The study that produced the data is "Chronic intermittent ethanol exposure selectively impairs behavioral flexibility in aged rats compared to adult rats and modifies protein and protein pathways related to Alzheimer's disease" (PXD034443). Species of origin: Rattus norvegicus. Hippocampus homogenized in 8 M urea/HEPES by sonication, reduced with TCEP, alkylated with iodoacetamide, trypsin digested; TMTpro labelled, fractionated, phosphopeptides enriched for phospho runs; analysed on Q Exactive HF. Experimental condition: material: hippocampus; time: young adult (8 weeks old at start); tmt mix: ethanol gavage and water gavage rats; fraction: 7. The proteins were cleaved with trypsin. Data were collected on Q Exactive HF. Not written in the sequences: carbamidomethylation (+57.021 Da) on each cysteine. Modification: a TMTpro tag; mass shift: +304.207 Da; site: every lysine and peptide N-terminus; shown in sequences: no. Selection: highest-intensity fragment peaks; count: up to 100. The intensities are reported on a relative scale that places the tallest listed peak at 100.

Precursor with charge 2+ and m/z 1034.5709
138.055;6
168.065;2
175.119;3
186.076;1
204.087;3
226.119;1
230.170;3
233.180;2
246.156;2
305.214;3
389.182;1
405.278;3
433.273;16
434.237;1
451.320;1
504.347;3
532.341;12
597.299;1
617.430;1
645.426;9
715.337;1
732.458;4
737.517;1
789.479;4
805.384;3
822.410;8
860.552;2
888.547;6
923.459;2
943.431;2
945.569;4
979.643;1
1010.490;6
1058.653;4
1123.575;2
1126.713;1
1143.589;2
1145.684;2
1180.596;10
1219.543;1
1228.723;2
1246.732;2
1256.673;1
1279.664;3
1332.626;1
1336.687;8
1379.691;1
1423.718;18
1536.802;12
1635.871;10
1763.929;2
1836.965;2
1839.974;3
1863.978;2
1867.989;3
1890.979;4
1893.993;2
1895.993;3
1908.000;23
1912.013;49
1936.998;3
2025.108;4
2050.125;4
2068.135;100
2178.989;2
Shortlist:
1) QVISGVGISTPQYSTAR (near certain, 99%)
Mods: only the fixed ones; Chemical formula: C84[13C]7H151N23[15N]2O29; Monoisotopic mass: 2067.1285 Da; Error: -0.6 ppm; Intensity explained: 66%; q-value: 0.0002; Measured neutral mass: 2067.127 Da
Peak assignments: {"175.119": "y1", "246.156": "y2", "434.237": "y4", "597.299": "y5", "822.410": "y7", "923.459": "y8", "1010.490": "y9", "1123.575": "y10", "1180.596": "y11", "1279.664": "y12", "1336.687": "y13", "1423.718": "y14", "1536.802": "y15", "1635.871": "y16", "433.273": "b1", "532.341": "b2", "645.426": "b3", "732.458": "b4", "789.479": "b5", "888.547": "b6", "945.569": "b7", "1058.653": "b8", "1145.684": "b9", "1246.732": "b10", "805.384": "y7-NH3", "1228.723": "b10-H2O", "405.278": "a1", "504.347": "a2", "617.430": "a3", "860.552": "a6", "2068.135": "parent", "226.119": "internal PQ", "389.182": "internal PQY", "305.214": "cleaved tag"}